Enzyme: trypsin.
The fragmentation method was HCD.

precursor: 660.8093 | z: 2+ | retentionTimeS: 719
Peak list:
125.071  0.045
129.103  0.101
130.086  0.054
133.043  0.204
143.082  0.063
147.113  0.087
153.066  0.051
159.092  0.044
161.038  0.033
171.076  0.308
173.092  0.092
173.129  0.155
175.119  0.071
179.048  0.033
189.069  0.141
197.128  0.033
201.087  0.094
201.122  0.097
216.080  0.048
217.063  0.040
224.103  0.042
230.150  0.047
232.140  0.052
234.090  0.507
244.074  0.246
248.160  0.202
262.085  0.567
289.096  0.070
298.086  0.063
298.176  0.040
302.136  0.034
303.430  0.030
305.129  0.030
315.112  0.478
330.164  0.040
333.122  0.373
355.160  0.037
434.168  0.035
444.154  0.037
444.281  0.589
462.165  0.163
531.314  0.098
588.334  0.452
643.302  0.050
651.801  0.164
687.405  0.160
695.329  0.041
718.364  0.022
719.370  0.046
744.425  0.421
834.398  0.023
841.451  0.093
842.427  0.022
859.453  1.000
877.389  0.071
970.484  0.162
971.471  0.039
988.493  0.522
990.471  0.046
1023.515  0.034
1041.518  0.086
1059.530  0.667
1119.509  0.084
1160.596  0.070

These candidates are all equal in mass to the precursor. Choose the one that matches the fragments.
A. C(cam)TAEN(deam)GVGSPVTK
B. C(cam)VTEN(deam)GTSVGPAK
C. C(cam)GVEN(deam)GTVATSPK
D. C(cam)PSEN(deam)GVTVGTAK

Candidate A.

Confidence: 0.99
Fragment assignments: 859.453 y9 | 1059.530 y11 | 444.281 y4 | 262.085 b2 | 988.493 y10 | 234.090 a2 | 315.112 b3-H2O | 588.334 y6 | 744.425 y8 | 333.122 b3 | 244.074 b2-H2O | 133.043 a1 | 248.160 y2 | 651.801 p-H2O 2+ | 462.165 b4 | 970.484 y10-H2O | 687.405 y7 | 173.129 internal VT-CO | 129.103 y1-H2O | 531.314 y5 | 201.122 internal VT | 201.087 internal AE | 173.092 internal TA | 147.113 y1 | 1041.518 y11-H2O | 130.086 y1-NH3 | 230.150 y2-H2O | 298.176 internal PVT | 971.471 y10-NH3 | 444.154 b4-H2O | 434.168 a4 | 302.136 internal TAE | 197.128 internal PV | 305.129 a3 | 842.427 y9-NH3